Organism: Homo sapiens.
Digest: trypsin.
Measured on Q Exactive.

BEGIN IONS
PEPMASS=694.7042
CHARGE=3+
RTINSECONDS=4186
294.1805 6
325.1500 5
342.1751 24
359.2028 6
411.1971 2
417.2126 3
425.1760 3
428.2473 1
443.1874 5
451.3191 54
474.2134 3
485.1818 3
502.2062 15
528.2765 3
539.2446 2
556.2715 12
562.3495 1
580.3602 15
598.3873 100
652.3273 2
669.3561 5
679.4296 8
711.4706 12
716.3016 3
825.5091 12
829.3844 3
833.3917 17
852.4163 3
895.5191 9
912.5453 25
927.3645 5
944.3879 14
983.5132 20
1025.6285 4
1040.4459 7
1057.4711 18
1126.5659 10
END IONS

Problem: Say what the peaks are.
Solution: 598.39 y2, 451.32 y1, 912.55 y5, 342.18 b3, 1057.47 b10, 502.21 b4, 944.39 b9, 711.47 y3, 825.51 y4, 556.27 internal PSGSNI, 895.52 y5-NH3, 1040.45 b10-NH3, 927.36 b9-NH3, 443.19 internal PSGSN, 325.15 b3-NH3, 1025.63 y6, 485.18 b4-NH3, 474.21 a4, 428.25 internal SNII

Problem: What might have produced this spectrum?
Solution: NNLC[+57.0215]PSGSNIISNLFK[+304.2071] (0.99)